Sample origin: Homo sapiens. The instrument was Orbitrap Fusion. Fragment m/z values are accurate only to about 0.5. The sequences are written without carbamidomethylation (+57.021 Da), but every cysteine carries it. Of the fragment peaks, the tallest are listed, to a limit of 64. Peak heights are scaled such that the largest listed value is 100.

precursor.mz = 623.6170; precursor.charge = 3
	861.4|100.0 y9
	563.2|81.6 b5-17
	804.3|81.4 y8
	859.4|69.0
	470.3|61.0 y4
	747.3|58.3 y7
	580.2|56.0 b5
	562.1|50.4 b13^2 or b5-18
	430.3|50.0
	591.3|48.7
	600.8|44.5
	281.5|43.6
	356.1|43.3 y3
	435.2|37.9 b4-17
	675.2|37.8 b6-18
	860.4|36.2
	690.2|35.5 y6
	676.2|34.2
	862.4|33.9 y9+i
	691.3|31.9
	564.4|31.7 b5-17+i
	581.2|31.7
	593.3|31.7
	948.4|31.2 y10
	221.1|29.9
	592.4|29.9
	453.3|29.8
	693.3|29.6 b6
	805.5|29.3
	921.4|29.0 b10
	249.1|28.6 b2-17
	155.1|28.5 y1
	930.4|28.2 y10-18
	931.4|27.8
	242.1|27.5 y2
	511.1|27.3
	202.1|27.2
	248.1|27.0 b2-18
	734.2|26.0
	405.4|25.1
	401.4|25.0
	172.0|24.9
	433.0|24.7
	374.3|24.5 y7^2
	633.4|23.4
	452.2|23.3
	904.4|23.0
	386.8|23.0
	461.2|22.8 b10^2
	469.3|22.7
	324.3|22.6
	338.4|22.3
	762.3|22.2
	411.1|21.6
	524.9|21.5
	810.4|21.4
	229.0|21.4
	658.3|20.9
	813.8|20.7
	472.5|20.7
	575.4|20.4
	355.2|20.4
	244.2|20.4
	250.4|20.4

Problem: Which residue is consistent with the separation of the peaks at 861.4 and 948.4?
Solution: The gap comes to 87.0. The residue that fits is serine (S), residue mass 87.0.

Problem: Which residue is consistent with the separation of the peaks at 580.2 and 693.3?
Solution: That is a gap of 113.1, so it matches leucine or isoleucine (L/I) (residue mass 113.1).

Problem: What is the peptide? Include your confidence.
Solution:
1) QHGEQLGGGGSGGGGYNNSK[Label:13C(6)15N(2)] | 0.99

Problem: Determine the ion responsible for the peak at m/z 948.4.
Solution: The ion y10 accounts for m/z 948.4: the last 10 residues (SGGGGYNNSK), charge 1+.